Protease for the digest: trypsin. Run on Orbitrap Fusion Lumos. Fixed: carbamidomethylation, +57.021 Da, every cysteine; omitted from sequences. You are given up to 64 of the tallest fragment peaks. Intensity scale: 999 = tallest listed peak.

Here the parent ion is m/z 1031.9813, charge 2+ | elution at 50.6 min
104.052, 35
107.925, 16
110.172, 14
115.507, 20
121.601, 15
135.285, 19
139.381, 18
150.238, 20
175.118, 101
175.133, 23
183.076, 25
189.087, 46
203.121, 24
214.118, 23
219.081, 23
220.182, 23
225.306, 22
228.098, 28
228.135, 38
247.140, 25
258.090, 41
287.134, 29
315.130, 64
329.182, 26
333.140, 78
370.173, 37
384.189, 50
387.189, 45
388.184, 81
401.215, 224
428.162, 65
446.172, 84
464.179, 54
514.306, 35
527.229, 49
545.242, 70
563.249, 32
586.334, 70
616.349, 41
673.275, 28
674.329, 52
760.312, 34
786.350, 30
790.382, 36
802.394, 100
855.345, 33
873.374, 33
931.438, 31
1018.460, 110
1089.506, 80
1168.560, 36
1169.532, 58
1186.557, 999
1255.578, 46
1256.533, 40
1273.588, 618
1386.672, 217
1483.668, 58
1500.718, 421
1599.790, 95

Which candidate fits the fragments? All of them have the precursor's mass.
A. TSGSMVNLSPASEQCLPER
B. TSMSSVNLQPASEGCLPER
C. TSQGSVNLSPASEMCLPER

A fits best.

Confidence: high, 99%
Labelled peaks: imm. M (104.052), y1 (175.118), b2 (189.087), int VN (214.118), int SM (219.081), b3-18 (228.098), int NL (228.135), y2-17 (287.134), b4-18 (315.130), b4 (333.140), y3-17 (384.189), y3 (401.215), b5-18 (446.172), b5 (464.179), y4 (514.306), b6-18 (545.242), b6 (563.249), y5 (674.329), b8 (790.382), y6 (802.394), y7 (931.438), y8 (1018.460), y9 (1089.506), y10-18 (1168.560), y10-17 (1169.532), y10 (1186.557), y11-18 (1255.578), y11-17 (1256.533), y11 (1273.588), y12 (1386.672), y13-17 (1483.668), y13 (1500.718), y14 (1599.790)